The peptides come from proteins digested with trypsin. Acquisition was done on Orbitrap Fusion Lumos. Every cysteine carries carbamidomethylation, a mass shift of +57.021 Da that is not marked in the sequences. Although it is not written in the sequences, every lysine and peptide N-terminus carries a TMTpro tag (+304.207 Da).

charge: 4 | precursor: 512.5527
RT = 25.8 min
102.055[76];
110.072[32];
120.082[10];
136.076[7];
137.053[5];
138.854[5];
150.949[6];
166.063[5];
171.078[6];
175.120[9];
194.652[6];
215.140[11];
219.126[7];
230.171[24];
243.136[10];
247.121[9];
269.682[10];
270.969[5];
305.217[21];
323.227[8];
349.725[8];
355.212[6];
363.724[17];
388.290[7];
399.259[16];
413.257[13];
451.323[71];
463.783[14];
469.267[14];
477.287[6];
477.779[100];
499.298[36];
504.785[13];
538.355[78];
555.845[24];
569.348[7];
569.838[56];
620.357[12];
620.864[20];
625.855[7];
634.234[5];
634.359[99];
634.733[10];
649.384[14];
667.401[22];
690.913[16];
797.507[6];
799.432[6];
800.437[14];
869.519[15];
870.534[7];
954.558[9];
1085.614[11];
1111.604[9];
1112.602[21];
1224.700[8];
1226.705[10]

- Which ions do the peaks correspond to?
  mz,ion
451.32,y1
538.36,y2
269.68,y2²⁺
667.40,y3
363.72,b3²⁺
413.26,b4²⁺
954.56,b5
477.78,b5²⁺
569.84,b7²⁺
634.36,b8²⁺
690.91,b9²⁺
649.38,y3-H2O
355.21,b3-NH3²⁺
469.27,b5-NH3²⁺
504.79,b6-NH3²⁺
625.86,b8-NH3²⁺
215.14,internal IE-CO
243.14,internal IE
102.06,imm. E
110.07,imm. H
305.22,tag ion

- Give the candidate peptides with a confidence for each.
  RQHVEAIELESK - firm, 99%

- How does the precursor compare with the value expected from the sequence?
  Calculated m/z 512.5502 implies an error of +4.8 ppm.

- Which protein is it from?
  Kinectin (Ktn1, Q61595), residues 1038 to 1049 (shared; other genes: 1).

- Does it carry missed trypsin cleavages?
  1 missed: after R1.

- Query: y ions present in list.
  y1, y2 and y3.